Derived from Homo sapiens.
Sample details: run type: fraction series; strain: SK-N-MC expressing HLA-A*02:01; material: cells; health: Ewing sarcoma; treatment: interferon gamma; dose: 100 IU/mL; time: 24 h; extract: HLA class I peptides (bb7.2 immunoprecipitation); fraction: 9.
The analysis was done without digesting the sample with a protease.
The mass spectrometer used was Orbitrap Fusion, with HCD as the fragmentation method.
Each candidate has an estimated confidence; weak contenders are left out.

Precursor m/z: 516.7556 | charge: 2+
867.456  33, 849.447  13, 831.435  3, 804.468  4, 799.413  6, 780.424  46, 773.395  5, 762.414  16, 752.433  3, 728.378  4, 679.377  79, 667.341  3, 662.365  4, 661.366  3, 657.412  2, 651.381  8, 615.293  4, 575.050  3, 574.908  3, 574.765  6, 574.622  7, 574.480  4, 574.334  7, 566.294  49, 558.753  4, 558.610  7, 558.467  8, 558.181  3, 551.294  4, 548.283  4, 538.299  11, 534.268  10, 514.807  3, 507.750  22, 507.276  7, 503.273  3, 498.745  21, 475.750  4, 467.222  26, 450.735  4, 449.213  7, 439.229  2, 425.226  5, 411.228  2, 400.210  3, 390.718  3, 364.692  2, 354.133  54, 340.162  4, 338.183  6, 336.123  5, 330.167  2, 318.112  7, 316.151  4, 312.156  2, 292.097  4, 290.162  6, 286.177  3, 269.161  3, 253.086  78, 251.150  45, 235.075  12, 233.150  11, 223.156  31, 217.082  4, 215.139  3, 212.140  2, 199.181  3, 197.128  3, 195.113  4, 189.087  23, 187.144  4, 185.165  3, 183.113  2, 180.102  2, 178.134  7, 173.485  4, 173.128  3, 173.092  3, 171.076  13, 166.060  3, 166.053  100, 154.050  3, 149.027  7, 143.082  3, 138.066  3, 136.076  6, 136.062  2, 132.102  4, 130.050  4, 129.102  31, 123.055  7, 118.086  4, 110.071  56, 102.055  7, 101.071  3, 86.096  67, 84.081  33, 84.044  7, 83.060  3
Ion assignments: 166.053 = y1 +M(ox); 253.086 = y2 +S; 354.133 = y3 +T; 251.150 = b2 +HL; 338.183 = b3 +S; 467.222 = b4 +E; 566.294 = b5 +V; 679.377 = b6 +I; 780.424 = b7 +T; 390.718 = b7^2; 867.456 = b8 +S; 189.087 = y2-CH4SO; 235.075 = y2-H2O; 336.123 = y3-H2O; 449.213 = b4-H2O; 548.283 = b5-H2O; 661.366 = b6-H2O; 762.414 = b7-H2O; 849.447 = b8-H2O; 425.226 = b8-H2O^2; 223.156 = a2; 439.229 = a4; 538.299 = a5; 651.381 = a6; 752.433 = a7; 507.750 = parent-H2O^2; 187.144 = int. IT-CO; 197.128 = int. IT-H2O; 215.139 = int. IT; 217.082 = int. SE; 312.156 = int. LSE-H2O; 316.151 = int. SEV; 330.167 = int. LSE; 84.044 = E-H2O immonium; 86.096 = L/I immonium; 102.055 = E immonium; 110.071 = H immonium
Candidate peptides:
1) HLSEVITSM(ox) [90%]
2) ATPGAPALTSM(ox) [5%]
Modified residues: oxidation on M9; Formula: C43H73N11O16S; Monoisotopic mass: 1031.4957 Da; Precursor error: +0.9 ppm; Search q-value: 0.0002; From protein: ATP-binding cassette sub-family C member 10 (ABCC10, Q5T3U5); Position in protein: 1360-1368; Observed mass: 1031.497 Da